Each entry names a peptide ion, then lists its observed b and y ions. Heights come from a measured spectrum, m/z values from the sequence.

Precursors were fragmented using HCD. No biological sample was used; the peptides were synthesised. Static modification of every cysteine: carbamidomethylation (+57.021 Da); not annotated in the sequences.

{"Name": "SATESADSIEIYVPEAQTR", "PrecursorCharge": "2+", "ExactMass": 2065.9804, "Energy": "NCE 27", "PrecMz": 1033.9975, "peakList": [[175.119, 69, "y(1)"], [475.262, 107, "y(4)"], [662.263, 72, "b(7)"], [701.358, 999, "y(6)"], [800.426, 254, "y(7)"], [963.489, 411, "y(8)"], [991.421, 71, "b(10)"], [1076.573, 178, "y(9)"], [1104.505, 65, "b(11)"], [1205.616, 369, "y(10)"], [1267.569, 74, "b(12)"], [1318.700, 90, "y(11)"], [1405.732, 111, "y(12)"], [1520.759, 97, "y(13)"]]}

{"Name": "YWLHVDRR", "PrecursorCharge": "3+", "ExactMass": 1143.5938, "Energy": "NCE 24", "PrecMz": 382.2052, "peakList": [[166.114, 33, "y(2)++"], [175.119, 55, "y(1)"], [223.627, 3, "y(3)++"], [273.161, 19, "y(4)++"], [331.220, 113, "y(2)"], [341.691, 193, "y(5)++"], [350.150, 70, "b(2)"], [398.233, 999, "y(6)++"], [446.247, 10, "y(3)"], [463.234, 2, "b(3)"], [485.748, 1, "b(7)++"], [491.272, 760, "y(7)++"], [545.315, 17, "y(4)"], [600.293, 3, "b(4)"], [682.374, 5, "y(5)"], [795.458, 1, "y(6)"], [814.388, 2, "b(6)"]]}

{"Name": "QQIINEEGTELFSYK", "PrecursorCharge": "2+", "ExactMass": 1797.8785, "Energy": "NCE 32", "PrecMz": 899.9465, "peakList": [[147.113, 240, "y(1)"], [257.124, 999, "b(2)"], [310.176, 325, "y(2)"], [370.208, 519, "b(3)"], [397.208, 661, "y(3)"], [483.293, 65, "b(4)"], [544.277, 624, "y(4)"], [657.361, 419, "y(5)"], [786.403, 201, "y(6)"], [887.451, 145, "y(7)"], [944.472, 686, "y(8)"], [1073.515, 492, "y(9)"], [1202.558, 404, "y(10)"], [1316.600, 956, "y(11)"], [1429.685, 561, "y(12)"], [1542.769, 360, "y(13)"]]}

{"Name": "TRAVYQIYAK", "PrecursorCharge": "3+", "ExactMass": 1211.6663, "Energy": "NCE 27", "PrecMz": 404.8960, "peakList": [[147.113, 208, "y(1)"], [165.100, 4, "b(3)++"], [191.110, 5, "y(3)++"], [214.634, 6, "b(4)++"], [218.150, 256, "y(2)"], [247.652, 30, "y(4)++"], [258.156, 48, "b(2)"], [296.166, 37, "b(5)++"], [329.193, 181, "b(3)"], [360.195, 45, "b(6)++"], [381.213, 438, "y(3)"], [393.213, 27, "y(6)++"], [428.262, 999, "b(4)"], [494.297, 421, "y(4)"], [556.317, 19, "y(9)++"], [591.325, 390, "b(5)"], [622.356, 156, "y(5)"], [719.383, 264, "b(6)"], [785.419, 37, "y(6)"], [832.468, 25, "b(7)"]]}

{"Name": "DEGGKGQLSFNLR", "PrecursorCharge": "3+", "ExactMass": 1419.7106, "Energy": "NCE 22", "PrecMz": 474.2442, "peakList": [[175.119, 6, "y(1)"], [201.627, 1, "y(3)++"], [245.077, 236, "b(2)"], [275.161, 20, "y(4)++"], [288.203, 9, "y(2)"], [302.098, 10, "b(3)"], [318.677, 36, "y(5)++"], [336.651, 18, "b(7)++"], [375.219, 12, "y(6)++"], [393.193, 23, "b(8)++"], [402.246, 52, "y(3)"], [436.709, 27, "b(9)++"], [487.215, 2, "b(5)"], [531.806, 11, "y(9)++"], [549.314, 115, "y(4)"], [560.317, 42, "y(10)++"], [588.828, 999, "y(11)++"], [636.346, 123, "y(5)"], [653.349, 12, "y(12)++"], [672.295, 49, "b(7)"], [749.430, 19, "y(6)"], [785.379, 17, "b(8)"], [872.411, 5, "b(9)"], [877.489, 3, "y(7)"], [934.510, 9, "y(8)"]]}

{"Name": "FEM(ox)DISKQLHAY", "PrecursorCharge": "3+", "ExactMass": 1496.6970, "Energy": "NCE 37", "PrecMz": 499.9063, "peakList": [[182.081, 999, "y(1)"], [253.118, 423, "y(2)"], [277.118, 443, "b(2)"], [380.211, 68, "y(6)++"], [390.177, 856, "y(3)"], [423.727, 133, "y(7)++"], [424.154, 95, "b(3)"], [480.269, 101, "y(8)++"], [498.229, 49, "b(8)++"], [503.261, 225, "y(4)"], [537.783, 69, "y(9)++"], [539.181, 234, "b(4)"], [611.300, 73, "y(10)++"], [631.320, 217, "y(5)"], [759.415, 234, "y(6)"], [846.447, 627, "y(7)"], [959.531, 100, "y(8)"], [995.450, 61, "b(8)"], [1074.558, 203, "y(9)"]]}

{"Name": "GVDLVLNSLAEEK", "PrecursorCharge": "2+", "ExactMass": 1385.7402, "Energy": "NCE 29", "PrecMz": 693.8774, "peakList": [[147.113, 37, "y(1)"], [157.097, 147, "b(2)"], [272.124, 553, "b(3)"], [276.155, 73, "y(2)"], [385.208, 388, "b(4)"], [405.198, 73, "y(3)"], [476.235, 156, "y(4)"], [484.277, 154, "b(5)"], [501.777, 3, "y(9)++"], [558.319, 7, "y(10)++"], [589.319, 70, "y(5)"], [597.361, 33, "b(6)"], [676.351, 161, "y(6)"], [711.404, 4, "b(7)"], [790.394, 425, "y(7)"], [798.436, 7, "b(8)"], [903.478, 999, "y(8)"], [982.557, 3, "b(10)"], [1002.547, 458, "y(9)"], [1115.631, 97, "y(10)"], [1230.658, 160, "y(11)"]]}

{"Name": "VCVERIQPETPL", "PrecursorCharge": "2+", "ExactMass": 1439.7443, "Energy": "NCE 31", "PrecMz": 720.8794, "peakList": [[132.102, 3, "y(1)"], [229.155, 999, "y(2)"], [260.106, 69, "b(2)"], [330.202, 159, "y(3)"], [359.175, 10, "b(3)"], [379.205, 4, "b(6)++"], [443.234, 37, "b(7)++"], [491.761, 7, "b(8)++"], [556.298, 145, "y(5)"], [606.806, 28, "b(10)++"], [644.318, 34, "b(5)"], [757.403, 46, "b(6)"], [885.461, 539, "b(7)"], [982.514, 9, "b(8)"], [1082.584, 19, "y(9)"], [1111.556, 181, "b(9)"], [1181.652, 38, "y(10)"], [1212.604, 378, "b(10)"]]}

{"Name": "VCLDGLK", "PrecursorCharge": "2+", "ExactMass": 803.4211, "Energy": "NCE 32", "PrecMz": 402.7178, "peakList": [[147.113, 294, "y(1)"], [260.106, 159, "b(2)"], [260.197, 89, "y(2)"], [317.218, 550, "y(3)"], [353.184, 42, "y(6)++"], [432.245, 301, "y(4)"], [545.329, 541, "y(5)"], [705.360, 999, "y(6)"]]}